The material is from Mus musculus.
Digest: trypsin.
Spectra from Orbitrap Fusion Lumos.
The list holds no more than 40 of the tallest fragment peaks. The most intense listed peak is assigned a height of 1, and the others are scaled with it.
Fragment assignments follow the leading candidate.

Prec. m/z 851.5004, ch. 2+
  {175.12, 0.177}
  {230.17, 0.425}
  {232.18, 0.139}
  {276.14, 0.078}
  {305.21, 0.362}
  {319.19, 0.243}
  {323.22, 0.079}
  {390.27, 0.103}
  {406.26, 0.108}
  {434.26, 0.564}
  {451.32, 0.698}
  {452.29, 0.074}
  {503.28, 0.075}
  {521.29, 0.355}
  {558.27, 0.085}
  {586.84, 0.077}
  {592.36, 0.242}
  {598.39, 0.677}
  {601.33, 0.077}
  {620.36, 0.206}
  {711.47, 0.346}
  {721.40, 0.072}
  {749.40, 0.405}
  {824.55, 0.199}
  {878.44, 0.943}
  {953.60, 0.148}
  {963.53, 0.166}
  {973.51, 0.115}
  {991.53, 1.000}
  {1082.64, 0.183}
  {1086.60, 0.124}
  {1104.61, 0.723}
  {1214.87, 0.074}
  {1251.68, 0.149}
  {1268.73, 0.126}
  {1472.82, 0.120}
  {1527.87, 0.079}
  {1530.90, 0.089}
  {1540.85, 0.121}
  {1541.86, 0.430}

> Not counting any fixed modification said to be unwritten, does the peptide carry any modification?
Yes, specifically a TMTpro tag on the N-terminus and a TMTpro tag on K9.

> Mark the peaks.
451.32 y1 | 598.39 y2 | 711.47 y3 | 824.55 y4 | 953.60 y5 | 1082.64 y6 | 434.26 b1 | 521.29 b2 | 620.36 b3 | 749.40 b4 | 878.44 b5 | 991.53 b6 | 1104.61 b7 | 1251.68 b8 | 503.28 b2-H2O | 973.51 b6-H2O | 1086.60 b7-H2O | 406.26 a1 | 592.36 a3 | 721.40 a4 | 963.53 a6 | 305.21 tag ion

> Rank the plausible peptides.
1. [+304.2071]-ESVEELLFK[+304.2071] (0.99)

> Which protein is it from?
Cytoplasmic dynein 2 heavy chain 1 (Dync2h1, Q45VK7), residues 3060 to 3068.

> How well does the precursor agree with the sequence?
Theoretical m/z = 851.4996, thus error = +1.0 ppm.

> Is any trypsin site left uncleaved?
No missed cleavages.

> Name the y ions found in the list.
y1, y2, y3, y4, y5 and y6.